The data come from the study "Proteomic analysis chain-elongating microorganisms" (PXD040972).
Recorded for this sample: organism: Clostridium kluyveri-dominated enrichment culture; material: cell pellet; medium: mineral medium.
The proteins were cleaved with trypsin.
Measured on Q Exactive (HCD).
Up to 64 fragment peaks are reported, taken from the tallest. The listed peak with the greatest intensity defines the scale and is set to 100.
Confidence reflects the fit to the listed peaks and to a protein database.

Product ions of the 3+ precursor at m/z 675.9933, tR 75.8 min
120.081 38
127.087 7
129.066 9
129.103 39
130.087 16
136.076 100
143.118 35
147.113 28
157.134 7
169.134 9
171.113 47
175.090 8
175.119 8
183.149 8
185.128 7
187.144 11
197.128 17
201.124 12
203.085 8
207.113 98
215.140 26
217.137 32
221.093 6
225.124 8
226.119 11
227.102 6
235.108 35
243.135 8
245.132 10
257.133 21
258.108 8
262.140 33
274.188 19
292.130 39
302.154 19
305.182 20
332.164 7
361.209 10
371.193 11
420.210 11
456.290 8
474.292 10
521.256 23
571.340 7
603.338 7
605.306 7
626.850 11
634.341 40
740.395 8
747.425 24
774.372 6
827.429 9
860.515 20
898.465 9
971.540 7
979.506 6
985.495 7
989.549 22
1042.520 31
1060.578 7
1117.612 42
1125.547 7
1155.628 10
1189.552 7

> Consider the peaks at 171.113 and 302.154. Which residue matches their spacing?
Observed difference: 131.041. Matching residue: methionine (M). Residue mass: 131.040.

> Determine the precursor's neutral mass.
With 1.00728 as the proton mass, (m/z − 1.00728) × 3 = 2024.958 Da.

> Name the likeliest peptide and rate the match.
{"VAMLSFSTM[+15.9949]GSASHELVDK": "firm, 99%"}

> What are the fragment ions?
[(171.113, "b2+"), (129.103, "y1-H2O+"), (120.081, "Imm-F"), (143.118, "a2+"), (262.140, "y2+"), (1042.520, "y10+"), (147.113, "y1+"), (302.154, "b3+"), (130.087, "y1-NH3+"), (474.292, "y4+"), (361.209, "y3+"), (827.429, "y7+"), (898.465, "y8+"), (740.395, "y6+"), (332.164, "MLS internal"), (1189.552, "y11+"), (985.495, "y9+"), (603.338, "y5+")]

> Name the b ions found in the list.
b2 and b3.

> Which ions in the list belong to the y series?
y1, y2, y3, y4, y5, y6, y7, y8, y9, y10 and y11.

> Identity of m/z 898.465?
The peak at m/z 898.465 is the ion y8+, which here means the last 8 residues (ASHELVDK), charge 1+.

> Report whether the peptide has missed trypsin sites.
No site was missed.